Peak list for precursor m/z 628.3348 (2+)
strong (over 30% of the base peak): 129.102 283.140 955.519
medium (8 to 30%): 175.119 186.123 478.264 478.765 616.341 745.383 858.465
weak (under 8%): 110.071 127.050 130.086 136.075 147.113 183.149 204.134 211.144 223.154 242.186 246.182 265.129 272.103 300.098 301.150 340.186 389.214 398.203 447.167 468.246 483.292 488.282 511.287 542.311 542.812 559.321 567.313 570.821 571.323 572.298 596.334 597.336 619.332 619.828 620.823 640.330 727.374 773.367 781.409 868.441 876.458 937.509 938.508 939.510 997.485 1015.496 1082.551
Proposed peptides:
#1 N[+0.9840]GKPIEGAVVDR (99%)
Chemical formula: C53H90N16O19 | Precursor mass error: -1.4 ppm | Share of listed intensity explained: 65% | Residues whose order the peaks leave open: V10-D11
Peaks accounted for:
175.119: y1
389.214: y3
488.282: y4
559.321: y5
616.341: y6
745.383: y7
858.465: y8
955.519: y9
478.264: y9²⁺
542.311: y10²⁺
570.821: y11²⁺
301.150: b3
398.203: b4
511.287: b5
640.330: b6
727.374: y7-H2O
937.509: y9-H2O
283.140: b3-H2O
483.292: a5
619.332: prec-H2O²⁺
183.149: int. PI-CO
186.123: int. GK
211.144: int. PI
340.186: int. PIE
468.246: int. PIEGA
567.313: int. PIEGAV
478.765: y9²⁺ M+1
571.323: y11²⁺ M+1

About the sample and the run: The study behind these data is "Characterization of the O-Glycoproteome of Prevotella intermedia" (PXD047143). Sampled organism(s): Prevotella intermedia ATCC 25611 = DSM 20706. Sample conditions: strain: ATCC 25611. Protein cleavage by trypsin. The measurements were made on Orbitrap Fusion Lumos.